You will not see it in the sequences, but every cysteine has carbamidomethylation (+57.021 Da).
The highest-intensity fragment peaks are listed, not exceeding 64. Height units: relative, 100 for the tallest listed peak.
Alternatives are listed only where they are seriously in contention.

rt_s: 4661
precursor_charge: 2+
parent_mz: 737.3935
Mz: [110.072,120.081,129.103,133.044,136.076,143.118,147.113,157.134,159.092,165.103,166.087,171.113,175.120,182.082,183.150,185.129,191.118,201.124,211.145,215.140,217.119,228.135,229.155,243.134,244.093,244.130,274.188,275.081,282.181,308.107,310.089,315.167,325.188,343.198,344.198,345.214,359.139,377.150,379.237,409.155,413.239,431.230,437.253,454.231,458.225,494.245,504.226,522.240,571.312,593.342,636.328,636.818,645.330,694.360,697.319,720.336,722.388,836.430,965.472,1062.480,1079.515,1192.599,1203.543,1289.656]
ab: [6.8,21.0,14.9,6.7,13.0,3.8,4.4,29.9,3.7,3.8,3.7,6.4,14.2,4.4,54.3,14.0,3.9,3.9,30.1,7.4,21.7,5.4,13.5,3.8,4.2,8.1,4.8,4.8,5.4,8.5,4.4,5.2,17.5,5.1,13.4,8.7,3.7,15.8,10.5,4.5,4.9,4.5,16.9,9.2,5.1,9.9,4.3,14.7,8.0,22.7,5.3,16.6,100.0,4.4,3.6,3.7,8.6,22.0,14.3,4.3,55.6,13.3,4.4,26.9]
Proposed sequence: AIPLNENEGVYVR
Conf.: very strong, 99%
PTMs: none
Molecular formula: C65H104N18O21
Theoretical neutral mass: 1472.7623 Da
Organism: Nematostella vectensis
Assignments:
136.076 Y immonium
157.134 a2
175.120 y1
183.150 int. IP-CO
185.129 b2
211.145 int. IP
228.135 int. LN
244.093 int. NE
274.188 y2
282.181 b3
325.188 int. PLN
437.253 y3
454.231 int. PLNE
593.342 y5
636.328 y11-H2O²⁺
636.818 y11-NH3²⁺
645.330 y11²⁺
697.319 int. PLNENE
722.388 y6
836.430 y7
965.472 y8
1062.480 y9-NH3
1079.515 y9
1192.599 y10
1289.656 y11

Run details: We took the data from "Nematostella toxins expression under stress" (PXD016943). Organism of origin: Nematostella vectensis. Experimental condition: material: whole polyps (3 females pooled); strain: North Carolina population; treatment: control (20 °C, normal conditions). Digestion was done with trypsin. Run on Q Exactive, fragmented with HCD.